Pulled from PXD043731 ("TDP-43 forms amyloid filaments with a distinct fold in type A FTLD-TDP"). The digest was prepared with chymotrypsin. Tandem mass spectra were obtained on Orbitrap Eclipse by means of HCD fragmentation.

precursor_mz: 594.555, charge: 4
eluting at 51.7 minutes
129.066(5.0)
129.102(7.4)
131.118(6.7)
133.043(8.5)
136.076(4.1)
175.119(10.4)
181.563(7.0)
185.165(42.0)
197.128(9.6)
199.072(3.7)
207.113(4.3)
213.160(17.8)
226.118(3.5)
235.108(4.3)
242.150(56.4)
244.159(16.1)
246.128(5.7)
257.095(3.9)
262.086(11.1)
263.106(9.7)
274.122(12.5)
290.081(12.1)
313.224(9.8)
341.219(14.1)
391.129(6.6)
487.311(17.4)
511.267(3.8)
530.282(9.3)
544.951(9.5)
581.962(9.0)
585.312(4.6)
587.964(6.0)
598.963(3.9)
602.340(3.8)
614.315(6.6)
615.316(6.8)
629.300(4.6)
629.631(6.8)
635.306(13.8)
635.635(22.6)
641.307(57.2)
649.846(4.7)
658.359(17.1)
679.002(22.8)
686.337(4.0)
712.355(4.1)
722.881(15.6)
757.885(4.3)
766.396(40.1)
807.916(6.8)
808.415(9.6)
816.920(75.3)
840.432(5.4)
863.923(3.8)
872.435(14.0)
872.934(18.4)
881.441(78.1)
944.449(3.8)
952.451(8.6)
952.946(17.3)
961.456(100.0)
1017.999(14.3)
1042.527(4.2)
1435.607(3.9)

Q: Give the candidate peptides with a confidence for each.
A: GALVIC[Carbamidomethyl]ETSEQKTNLEDVGRR
Posterior probability: 99%

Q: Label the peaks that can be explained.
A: y1+ +R = 175.119, y4+ +VGR = 487.311, y4++ = 244.159, y5+ +D = 602.340, y9++ = 530.282, y11++ +QK = 658.359, y12++ +E = 722.881, y13++ +S = 766.396, y13+++ = 511.267, y14++ +T = 816.920, y14+++ = 544.951, y15++ +E = 881.441, y15+++ = 587.964, y16++ +C[Carbamidomethyl] = 961.456, y16+++ = 641.307, y17++ +I = 1017.999, y17+++ = 679.002, b2+ +GA = 129.066, b3+ +L = 242.150, b4+ +V = 341.219, y5-NH3+ = 585.312, y9-NH3+ = 1042.527, y11-NH3++ = 649.846, y13-NH3++ = 757.885, y14-H2O++ = 807.916, y15-H2O++ = 872.435, y15-NH3++ = 872.934, y16-H2O++ = 952.451, y16-NH3++ = 952.946, a4+ = 313.224, internal LV-CO = 185.165, internal LV = 213.160, internal IC[Carbamidomethyl]-CO = 246.128, internal C[Carbamidomethyl]E-CO = 262.086, internal IC[Carbamidomethyl] = 274.122, internal C[Carbamidomethyl]E = 290.081, internal C[Carbamidomethyl]ET = 391.129, imm(C(cam)) = 133.043, y14-H2O++ isotope = 808.415

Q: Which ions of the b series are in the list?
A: b2, b3 and b4.

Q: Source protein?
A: Elongation factor Ts, mitochondrial (TSFM, P43897), residues 235 to 255.

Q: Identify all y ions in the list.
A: y1, y4, y5, y9, y11, y12, y13, y14, y15, y16 and y17.